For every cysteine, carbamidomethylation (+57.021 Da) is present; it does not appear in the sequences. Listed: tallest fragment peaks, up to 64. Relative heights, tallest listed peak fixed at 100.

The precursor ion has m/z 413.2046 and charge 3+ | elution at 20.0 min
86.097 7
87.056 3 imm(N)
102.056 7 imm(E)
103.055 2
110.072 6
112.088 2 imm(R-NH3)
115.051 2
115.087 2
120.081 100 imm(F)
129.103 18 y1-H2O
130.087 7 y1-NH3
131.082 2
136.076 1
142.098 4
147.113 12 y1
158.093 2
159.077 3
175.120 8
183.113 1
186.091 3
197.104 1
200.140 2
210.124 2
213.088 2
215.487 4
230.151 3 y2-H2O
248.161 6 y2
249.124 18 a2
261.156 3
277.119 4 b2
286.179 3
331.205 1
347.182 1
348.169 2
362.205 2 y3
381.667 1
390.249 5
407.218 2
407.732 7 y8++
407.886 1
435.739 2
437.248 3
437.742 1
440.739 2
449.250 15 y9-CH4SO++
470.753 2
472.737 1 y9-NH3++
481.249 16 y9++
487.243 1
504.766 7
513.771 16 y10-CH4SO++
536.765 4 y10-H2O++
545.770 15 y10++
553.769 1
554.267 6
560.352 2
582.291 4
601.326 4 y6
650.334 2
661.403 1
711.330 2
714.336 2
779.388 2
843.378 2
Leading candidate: FEM(+15.99)GRPAANTK
Probability: 99%
Chemical formula: C52H84N16O17S
Monoisotopic mass: 1236.5921 Da
Mass error: -0.1 ppm
Explained intensity: 69%
Backbone bonds with an ion: 7 of 10
Observed mass: 1236.592 Da

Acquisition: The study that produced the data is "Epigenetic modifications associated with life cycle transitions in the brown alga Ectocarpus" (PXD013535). Material from Ectocarpus siliculosus was analysed. Recorded for this sample: strain: Ec32; material: histones from isolated nuclei; extract: acid-extracted histones, SDS-PAGE gel band, protease digest. The peptides come from proteins digested with trypsin. MS2 spectra: HCD, acquired on Q Exactive HF-X.